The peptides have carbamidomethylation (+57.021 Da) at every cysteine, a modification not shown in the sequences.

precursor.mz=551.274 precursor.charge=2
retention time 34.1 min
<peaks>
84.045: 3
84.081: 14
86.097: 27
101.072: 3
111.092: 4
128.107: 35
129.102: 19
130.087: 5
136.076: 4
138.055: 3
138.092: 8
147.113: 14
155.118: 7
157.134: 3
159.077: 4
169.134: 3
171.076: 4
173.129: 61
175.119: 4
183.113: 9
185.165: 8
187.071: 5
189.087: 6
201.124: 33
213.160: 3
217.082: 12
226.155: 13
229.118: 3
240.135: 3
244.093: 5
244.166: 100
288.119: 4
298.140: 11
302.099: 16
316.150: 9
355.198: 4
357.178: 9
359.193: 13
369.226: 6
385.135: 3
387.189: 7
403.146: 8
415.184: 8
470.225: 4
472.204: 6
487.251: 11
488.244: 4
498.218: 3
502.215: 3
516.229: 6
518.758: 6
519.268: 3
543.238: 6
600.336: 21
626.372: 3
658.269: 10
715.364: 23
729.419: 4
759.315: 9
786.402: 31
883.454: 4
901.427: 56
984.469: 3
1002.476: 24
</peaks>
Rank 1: VTDADLQDPK (confidence 0.99)
Mods: none; Chemical formula: C46H76N12O19; Calculated monoisotopic mass: 1100.5350 Da; Share of listed intensity explained: 79%; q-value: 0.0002; Source protein: NADH-ubiquinone oxidoreductase, Nqo9 subunit (Nqo9) (nuoI, D8DWN7); Residues: 62-71; Organism: Segatella baroniae; Measured neutral mass: 1100.533 Da; Order taken from the database: none
Labelled peaks: 84.045 is imm. Q-NH3 | 84.081 is imm. K-NH3 | 86.097 is imm. L/I | 101.072 is imm. Q | 129.102 is y1-H2O+ | 130.087 is y1-NH3+ | 147.113 is y1+ | 159.077 is internal DA-CO | 173.129 is a2+ | 183.113 is b2-H2O+ | 187.071 is internal DA | 189.087 is internal TD-CO | 201.124 is b2+ | 217.082 is internal TD | 226.155 is y2-H2O+ | 229.118 is internal DL | 244.093 is internal QD | 244.166 is y2+ | 288.119 is internal TDA | 298.140 is b3-H2O+ | 302.099 is internal DAD | 316.150 is b3+ | 357.178 is internal DLQ | 359.193 is y3+ | 387.189 is b4+ | 403.146 is internal TDAD | 415.184 is internal DADL | 470.225 is y4-NH3+ | 472.204 is internal DLQD | 487.251 is y4+ | 502.215 is b5+ | 600.336 is y5+ | 715.364 is y6+ | 786.402 is y7+ | 901.427 is y8+ | 984.469 is y9-H2O+ | 1002.476 is y9+

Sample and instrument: The sample under study is from Segatella baroniae B14. Recorded for this sample: strain: B14; material: cells; medium: M2-B. Proteolytic enzyme: trypsin. These are HCD spectra acquired on Q Exactive HF.